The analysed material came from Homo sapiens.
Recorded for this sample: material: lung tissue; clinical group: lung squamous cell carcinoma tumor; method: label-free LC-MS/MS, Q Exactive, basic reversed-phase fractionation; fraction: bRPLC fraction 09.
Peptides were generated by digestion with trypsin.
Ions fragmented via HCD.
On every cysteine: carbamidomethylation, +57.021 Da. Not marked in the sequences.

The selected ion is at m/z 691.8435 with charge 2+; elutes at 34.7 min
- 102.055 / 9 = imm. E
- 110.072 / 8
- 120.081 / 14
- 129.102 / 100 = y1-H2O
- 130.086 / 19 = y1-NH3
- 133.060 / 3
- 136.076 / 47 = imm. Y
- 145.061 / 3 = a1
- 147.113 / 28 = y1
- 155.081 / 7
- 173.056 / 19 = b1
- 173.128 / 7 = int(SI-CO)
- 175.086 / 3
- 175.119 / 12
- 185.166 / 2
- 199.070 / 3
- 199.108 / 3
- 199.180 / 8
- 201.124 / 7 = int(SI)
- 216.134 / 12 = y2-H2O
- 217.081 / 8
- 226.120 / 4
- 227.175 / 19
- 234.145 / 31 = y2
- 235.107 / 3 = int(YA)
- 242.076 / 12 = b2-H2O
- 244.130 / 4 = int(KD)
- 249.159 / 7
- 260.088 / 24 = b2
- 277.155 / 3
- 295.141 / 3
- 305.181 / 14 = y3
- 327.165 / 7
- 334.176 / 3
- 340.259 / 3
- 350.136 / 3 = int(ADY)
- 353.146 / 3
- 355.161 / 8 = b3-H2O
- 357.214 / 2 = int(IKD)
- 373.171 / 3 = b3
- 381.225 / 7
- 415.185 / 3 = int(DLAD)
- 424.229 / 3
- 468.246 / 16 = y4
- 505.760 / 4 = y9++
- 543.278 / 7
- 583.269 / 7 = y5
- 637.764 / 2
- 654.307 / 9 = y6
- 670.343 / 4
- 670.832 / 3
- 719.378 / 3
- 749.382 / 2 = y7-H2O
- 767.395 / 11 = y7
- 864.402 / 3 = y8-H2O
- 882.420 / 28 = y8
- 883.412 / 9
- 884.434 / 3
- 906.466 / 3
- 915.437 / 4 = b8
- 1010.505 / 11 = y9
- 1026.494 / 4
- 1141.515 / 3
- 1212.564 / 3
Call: [+43.0058]-ESIKDLADYASK
Probability correct: 0.99
PTMs: carbamylation on the N-terminus | Share of listed intensity explained: 72% | From protein: Ubiquitin conjugation factor E4 A (UBE4A, Q14139) | Protein positions: 763-774 | Species: Homo sapiens | Order taken from the database: none